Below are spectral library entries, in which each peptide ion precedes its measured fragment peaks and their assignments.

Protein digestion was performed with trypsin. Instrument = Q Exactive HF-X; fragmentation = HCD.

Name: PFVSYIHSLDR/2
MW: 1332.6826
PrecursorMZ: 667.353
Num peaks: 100
104.0545 3
110.0533 2
120.0826 9 imm F
129.1042 16
130.0879 4
136.0773 4 imm Y
147.1149 9
158.0950 2 y1-17
169.1357 8
173.1310 61 SL-28 internal
175.1215 21 y1
187.1102 2 VS internal
187.1469 3
197.1306 2
201.1262 59 SL internal
215.1420 4
217.1374 79 a2
219.1530 4
236.6329 10
245.1324 100 b2
246.1596 11
260.2003 5
269.1891 6
290.1510 3 y2
296.2012 7
300.9540 4
314.1622 4
314.2116 62
330.1482 3
332.1659 6
344.2020 20 b3
358.2204 2
369.2555 4
375.2032 4
386.2117 3 y3-17
391.2429 6
403.2406 5 a4
413.2237 6 b4-18
417.2580 3
427.2429 7
431.2355 7 b4
445.2542 12
452.2436 2 y7^2+
455.2316 4
472.2583 31 y4-18
477.2216 4
490.2681 16 y4
492.2914 6
495.7621 7 y8^2+
499.2373 4
517.2510 3
530.3479 2
540.3283 2
545.2950 15 y9^2+
549.3140 14
566.3039 4 a5
571.3311 4
576.2894 5 b5-18
594.3026 6 b5
602.3398 3
612.3227 7
618.8312 11 y10^2+
627.3301 36 y5
630.3345 3
658.3596 17 prec-18^2+
662.4061 4
707.3832 3 b6
719.4218 14
740.4160 26 y6
756.3558 3
756.8558 3
758.4317 3
764.8691 4
771.4456 2
776.4443 67
806.3871 6
820.3821 4
842.4841 4
844.4470 3 b7
862.9321 3
876.9286 3
889.5300 46
898.4517 2
898.9501 3
903.4814 18 y7
912.4504 5
913.5165 4
933.9724 7
947.9720 7
972.4992 3 y8-18
990.5132 61 y8
1002.5753 8
1020.5717 30
1034.0271 2
1039.0272 7
1048.0264 3
1089.5840 42 y9
1133.6570 20
1159.6045 2 b10
1236.6548 11 y10
Conf.: 90%

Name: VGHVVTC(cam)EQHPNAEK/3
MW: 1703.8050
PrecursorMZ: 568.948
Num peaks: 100
101.0729 9 imm Q
102.0568 11 imm E
110.0732 94 imm H
129.1043 53 a2
130.0883 30 y1-17
133.0441 4 imm C(cam)
138.0683 5
147.1150 43 y1
157.0983 4 b2
171.1515 12 VV-28 internal
173.1298 4 VT-28 internal
178.0625 4
195.0907 22 GH internal
199.1468 9 VV internal
201.1261 6 VT internal
203.1059 10
209.1428 16 HV-28 internal
212.1061 5 PN internal
231.1012 8
237.1381 22 HV internal
240.1360 5
244.1692 6
258.1469 7 y2-18
262.0885 5 TC(cam) internal
265.1220 6
266.1628 5 a3
267.1198 10
276.1550 12 y2
283.1445 8 PNA internal
294.1602 100 b3
347.1951 7 y3
348.1793 5 y6^2+
365.2345 16 a4
393.2301 35 b4
403.2048 5 y7-18^2+
403.7010 7 y7-17^2+
412.1864 9 PNAE internal
432.2517 20
444.2692 5
444.7650 6
461.2432 7 y4
482.2280 4
492.2990 14 b5
496.2269 5
511.2437 6
516.9199 72 y13^3+
524.2488 5
529.3065 12
529.8005 8
530.2349 6
535.9272 41 y14^3+
540.2776 4 y5-18
551.2528 4
551.7586 6
556.7517 13 y9^2+
558.2965 81 y5
559.8115 6
560.2917 11
560.7825 5
562.9486 9 prec-18^3+
574.2792 8 b10^2+
607.2756 37 y10^2+
647.8047 6 y11-18^2+
648.2944 4 y11-17^2+
656.2568 6
656.8105 46 y11^2+
666.3530 5
666.8438 4
677.3419 5 y6-18
679.8304 5 b12^2+
695.3566 16 y6
696.3505 4
701.8243 8
706.3459 36 y12^2+
715.3439 6 b13^2+
715.8362 4
727.3193 5
744.3925 7
745.3846 5
753.3716 5 b7
755.3256 7
776.4757 5
777.4917 5
779.8657 11 b14^2+
801.4439 5
803.3744 4 y14^2+
806.3856 5 y7-17
823.4103 5 y7
843.4450 5
854.3959 10
882.4211 8 b8
888.5154 4
905.5547 7
909.4371 9
952.4658 6 y8
1008.5039 4
1010.4852 10 b9
1112.5022 7 y9
1166.5150 8
1213.5430 8 y10
Conf.: 99%

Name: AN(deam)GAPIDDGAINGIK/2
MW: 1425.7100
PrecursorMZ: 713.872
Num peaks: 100
101.0729 4 GA-28 internal
104.0547 3
110.0731 8
115.0886 5
120.0827 7
123.6195 4
127.0521 5
129.0680 5 GA internal
129.1042 36 y1-18
130.0883 9 y1-17
136.0776 8
141.0684 4
141.1040 4 AP-28 internal
143.0837 9
143.1199 6
145.0626 12 N(deam)G-28 internal
147.1149 23 y1
169.0999 4 AP internal
173.0582 5 N(deam)G internal
175.1216 6
183.1518 32 PI-28 internal
187.0739 9 b2
197.1308 5
198.0900 8
199.0742 7
200.1057 4
200.1425 4 IN-28 internal
201.1261 6 ID-28 internal
211.1471 16 PI internal
213.0901 5
216.1011 12 a3
217.1398 4
218.1529 7
223.1583 11
228.1379 9 IN internal
229.1210 5 ID internal
242.1540 3 GAI internal
244.0962 56 b3
244.1690 7
251.1538 9
269.1285 26
270.1104 7
282.1846 5 API internal
286.1440 7
287.1391 49 a4
296.2002 6
297.1237 8 b4-18
300.9449 4
315.1341 29 b4
317.2224 6 y3
319.2023 8
326.1761 10 PID internal
333.2194 5
381.2570 4
407.1996 4
431.2678 13 y4
441.2019 9 PIDD internal
480.3237 7
490.2370 6
497.2769 4 a6
499.7771 4
525.2739 4 b6
529.3418 24
544.3557 6 y5
549.3163 3
556.8087 96 y11^2+
569.2629 5 PIDDGA internal
592.3316 7 y12^2+
672.4131 19 y7
678.3394 3
681.3891 12
682.3665 5
696.3455 4
704.8917 6
705.3781 5
752.8403 3
765.3779 4
787.4416 16 y8
793.3459 5
810.8874 4
842.8851 5
861.4127 5
864.4409 3
872.5525 7
873.5416 3
877.4478 5
893.4055 4
902.4696 55 y9
918.4272 7
950.4343 7
966.4958 3
1008.5066 4
1015.5565 19 y10
1094.5900 3 y11-18
1095.5872 6 y11-17
1096.5646 3
1112.6093 100 y11
1157.6338 3
1158.6467 4
1183.5447 5
Conf.: 98%